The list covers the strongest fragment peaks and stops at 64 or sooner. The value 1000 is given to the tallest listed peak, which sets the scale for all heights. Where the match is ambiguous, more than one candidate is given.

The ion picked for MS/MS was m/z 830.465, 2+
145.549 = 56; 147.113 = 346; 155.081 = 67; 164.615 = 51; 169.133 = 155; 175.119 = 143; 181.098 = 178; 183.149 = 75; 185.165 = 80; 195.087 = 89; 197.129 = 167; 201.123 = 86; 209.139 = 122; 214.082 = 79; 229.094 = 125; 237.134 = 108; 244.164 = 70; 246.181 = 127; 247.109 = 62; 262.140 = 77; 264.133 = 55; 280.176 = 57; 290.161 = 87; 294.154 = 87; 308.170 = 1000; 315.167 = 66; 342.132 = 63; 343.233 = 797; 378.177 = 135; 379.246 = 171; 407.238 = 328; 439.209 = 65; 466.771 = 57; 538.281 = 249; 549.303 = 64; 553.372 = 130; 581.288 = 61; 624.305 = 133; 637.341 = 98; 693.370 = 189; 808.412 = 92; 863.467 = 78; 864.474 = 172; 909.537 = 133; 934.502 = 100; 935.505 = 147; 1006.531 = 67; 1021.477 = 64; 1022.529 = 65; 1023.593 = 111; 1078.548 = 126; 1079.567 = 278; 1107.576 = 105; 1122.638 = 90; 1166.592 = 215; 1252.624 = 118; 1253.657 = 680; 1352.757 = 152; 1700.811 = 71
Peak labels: y1+ at 147.11, int(GP) at 155.08, int(PV-CO) at 169.13, int(GH) at 195.09, int(PV) at 197.13, int(HV-CO) at 209.14, int(HV) at 237.13, y2+ at 246.18, a3+ at 280.18, b3-H2O+ at 290.16, int(GHV) at 294.15, b3+ at 308.17, y3+ at 343.23, a4+ at 379.25, b4+ at 407.24, b5+ at 538.28, y5+ at 553.37, b6+ at 637.34, b8+ at 808.41, y9+ at 909.54, b10+ at 1006.53, y10+ at 1023.59, a11+ at 1079.57, b11+ at 1107.58, y11+ at 1122.64, y13+ at 1352.76
Hits:
1. LGHVMVNGPTTPIPVK (prob. 99%)
Elemental formula: C75H126N20O20S; Theoretical neutral mass: 1658.9178 Da; Explained intensity: 58%; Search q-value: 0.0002; Measured neutral mass: 1658.915 Da; Peptide ends: one end was not made by the enzyme; Residues whose order the peaks leave open: L1-H3, P9-T10, P12-I13

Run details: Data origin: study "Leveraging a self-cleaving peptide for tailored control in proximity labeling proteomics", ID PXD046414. Species of origin: Homo sapiens. The digestion used trypsin. Instrument | Q Exactive HF. Fragments with a clear isotope pattern were recalculated as singly charged ions.